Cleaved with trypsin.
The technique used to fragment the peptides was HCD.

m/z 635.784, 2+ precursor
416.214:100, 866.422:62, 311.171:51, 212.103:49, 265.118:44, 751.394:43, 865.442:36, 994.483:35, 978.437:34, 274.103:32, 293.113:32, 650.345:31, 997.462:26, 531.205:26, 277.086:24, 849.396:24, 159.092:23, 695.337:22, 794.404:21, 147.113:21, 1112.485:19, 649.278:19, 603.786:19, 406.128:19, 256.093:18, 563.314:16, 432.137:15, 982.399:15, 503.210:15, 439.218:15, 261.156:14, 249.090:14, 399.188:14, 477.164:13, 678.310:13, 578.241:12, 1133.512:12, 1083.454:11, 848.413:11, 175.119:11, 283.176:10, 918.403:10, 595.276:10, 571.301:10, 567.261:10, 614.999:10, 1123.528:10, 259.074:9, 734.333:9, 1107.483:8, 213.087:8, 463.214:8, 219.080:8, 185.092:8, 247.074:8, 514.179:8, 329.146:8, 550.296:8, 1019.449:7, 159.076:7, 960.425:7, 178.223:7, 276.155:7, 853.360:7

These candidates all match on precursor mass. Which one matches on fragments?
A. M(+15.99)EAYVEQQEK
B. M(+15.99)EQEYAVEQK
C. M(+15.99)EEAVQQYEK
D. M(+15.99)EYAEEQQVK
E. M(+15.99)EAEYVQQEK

C fits best. Matched fragment ions of the b and y series: 5 for A, 5 for B, 11 for C, 5 for D and 7 for E.

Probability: 99%
Fragment ions: 147.113 is y1+, 213.087 is b2-CH4SO+, 249.090 is a2+, 259.074 is b2-H2O+, 276.155 is y2+, 277.086 is b2+, 406.128 is b3+, 439.218 is y3+, 477.164 is b4+, 603.786 is precursor-CH4SO++, 678.310 is y5-NH3+, 695.337 is y5+, 794.404 is y6+, 848.413 is y7-NH3+, 865.442 is y7+, 994.483 is y8+, 1123.528 is y9+